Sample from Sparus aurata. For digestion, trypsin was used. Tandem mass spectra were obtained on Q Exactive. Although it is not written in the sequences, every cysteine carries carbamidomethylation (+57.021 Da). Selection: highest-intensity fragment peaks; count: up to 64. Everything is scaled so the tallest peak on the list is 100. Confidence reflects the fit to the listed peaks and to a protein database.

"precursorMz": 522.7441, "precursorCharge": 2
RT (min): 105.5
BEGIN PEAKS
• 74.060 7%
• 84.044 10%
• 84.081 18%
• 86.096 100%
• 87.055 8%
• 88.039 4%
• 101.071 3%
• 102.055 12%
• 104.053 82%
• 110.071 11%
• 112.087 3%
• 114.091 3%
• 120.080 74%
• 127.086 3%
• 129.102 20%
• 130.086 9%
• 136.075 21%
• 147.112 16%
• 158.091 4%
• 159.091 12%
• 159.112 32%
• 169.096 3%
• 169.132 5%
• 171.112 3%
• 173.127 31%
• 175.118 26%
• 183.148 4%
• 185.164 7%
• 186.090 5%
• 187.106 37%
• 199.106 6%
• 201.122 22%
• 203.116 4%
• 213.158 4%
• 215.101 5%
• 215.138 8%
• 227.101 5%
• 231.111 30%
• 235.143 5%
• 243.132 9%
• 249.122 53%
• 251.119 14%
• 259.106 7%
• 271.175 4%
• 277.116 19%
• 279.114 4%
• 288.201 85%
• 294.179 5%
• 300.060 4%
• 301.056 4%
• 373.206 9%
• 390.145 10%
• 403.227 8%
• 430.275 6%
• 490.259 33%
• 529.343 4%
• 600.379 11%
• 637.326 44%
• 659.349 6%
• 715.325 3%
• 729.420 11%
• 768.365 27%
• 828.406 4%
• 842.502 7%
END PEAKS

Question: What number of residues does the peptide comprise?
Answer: Residue count: 8.

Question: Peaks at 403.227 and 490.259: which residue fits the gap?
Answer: gap=87.032; residue=serine (S); residue mass=87.032

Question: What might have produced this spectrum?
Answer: EFMFSDLR (prob. 99%)

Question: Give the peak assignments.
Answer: immonium E-H2O at 84.044 | immonium L/I at 86.096 | immonium D at 88.039 | a1 at 102.055 | immonium M at 104.053 | immonium R-NH3 at 112.087 | immonium F at 120.080 | y1-NH3 at 158.091 | y1 at 175.118 | a2 at 249.122 | int FM-CO at 251.119 | b2-H2O at 259.106 | y2-NH3 at 271.175 | b2 at 277.116 | int FM at 279.114 | y2 at 288.201 | b3-H2O at 390.145 | y3 at 403.227 | y4 at 490.259 | y5 at 637.326 | y6 at 768.365

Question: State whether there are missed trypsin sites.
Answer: No missed sites.

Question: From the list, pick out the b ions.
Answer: b2.

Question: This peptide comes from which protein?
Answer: Coactosin-like protein (COTL1, A0A671UQZ4), residues 111 to 118.

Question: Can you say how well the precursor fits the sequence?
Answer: Error in ppm: -0.9 (calculated m/z 522.7446).